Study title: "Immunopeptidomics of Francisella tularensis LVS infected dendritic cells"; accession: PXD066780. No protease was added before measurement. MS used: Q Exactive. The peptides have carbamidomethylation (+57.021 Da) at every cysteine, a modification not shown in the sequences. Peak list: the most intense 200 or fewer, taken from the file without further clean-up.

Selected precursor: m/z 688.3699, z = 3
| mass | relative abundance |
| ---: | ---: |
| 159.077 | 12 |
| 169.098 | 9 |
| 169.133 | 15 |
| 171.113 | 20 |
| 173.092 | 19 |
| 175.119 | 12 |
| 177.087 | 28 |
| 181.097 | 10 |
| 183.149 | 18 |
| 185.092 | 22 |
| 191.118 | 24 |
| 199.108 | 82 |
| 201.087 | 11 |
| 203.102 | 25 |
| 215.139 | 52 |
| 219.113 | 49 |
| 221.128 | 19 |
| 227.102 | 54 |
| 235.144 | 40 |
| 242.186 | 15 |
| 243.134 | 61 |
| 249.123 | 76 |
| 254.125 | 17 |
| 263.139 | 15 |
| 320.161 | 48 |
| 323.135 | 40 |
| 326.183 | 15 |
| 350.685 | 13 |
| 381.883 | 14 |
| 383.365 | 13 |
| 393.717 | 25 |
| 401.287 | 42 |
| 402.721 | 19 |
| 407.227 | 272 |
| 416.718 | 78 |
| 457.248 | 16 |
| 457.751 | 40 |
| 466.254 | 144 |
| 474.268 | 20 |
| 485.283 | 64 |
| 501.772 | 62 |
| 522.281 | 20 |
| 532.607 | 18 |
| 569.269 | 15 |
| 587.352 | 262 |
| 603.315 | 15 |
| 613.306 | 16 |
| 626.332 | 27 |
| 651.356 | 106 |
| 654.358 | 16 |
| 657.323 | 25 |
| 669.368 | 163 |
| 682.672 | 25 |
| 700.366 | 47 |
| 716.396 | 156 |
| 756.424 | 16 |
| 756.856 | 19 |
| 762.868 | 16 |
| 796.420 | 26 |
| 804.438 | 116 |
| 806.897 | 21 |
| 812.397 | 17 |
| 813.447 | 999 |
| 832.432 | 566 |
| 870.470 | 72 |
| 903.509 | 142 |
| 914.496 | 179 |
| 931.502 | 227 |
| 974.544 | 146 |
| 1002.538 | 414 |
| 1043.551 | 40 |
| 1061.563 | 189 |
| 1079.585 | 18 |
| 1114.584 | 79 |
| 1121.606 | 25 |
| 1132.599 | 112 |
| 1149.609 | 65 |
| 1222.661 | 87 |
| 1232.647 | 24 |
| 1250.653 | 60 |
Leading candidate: NRITPSYVAFTPEGERLI (high, 99%)
Mods: none; Molecular formula: C93H147N25O28; Precursor mass error: +1.5 ppm; Intensity explained: 88%; Cleavages seen: 10 of 17; Source protein: Endoplasmic reticulum chaperone BiP (Hspa5, P20029); Protein positions: 60-77; Organism: Mus musculus; Precursor neutral mass: 2062.088 Da
Annotated peaks: 171.113 VA internal, 181.097 TP-H2O internal, 185.092 PS internal, 191.118 AF-CO internal, 199.108 TP internal, 215.139 IT internal, 219.113 AF internal, 221.128 FT-CO internal, 227.102 PE internal, 235.144 YV-CO internal, 249.123 FT internal, 254.125 b2-NH3, 263.139 YV internal, 320.161 AFT internal, 326.183 b6-H2O 2+, 401.287 y3, 407.227 y7 2+, 416.718 b7 2+, 457.248 b8-H2O 2+, 457.751 y8 2+, 466.254 b8 2+, 485.283 b4, 501.772 b9 2+, 522.281 y9-H2O 2+, 569.269 PEGER internal, 587.352 y5, 651.356 b6-H2O, 669.368 b6, 716.396 y6, 796.420 y7-NH3, 804.438 a7, 813.447 y7, 832.432 b7, 903.509 a8, 914.496 y8, 931.502 b8, 974.544 a9, 1002.538 b9, 1043.551 y9-H2O, 1061.563 y9, 1114.584 y10-H2O, 1121.606 a10, 1132.599 y10, 1149.609 b10, 1222.661 a11, 1232.647 b11-H2O, 1250.653 b11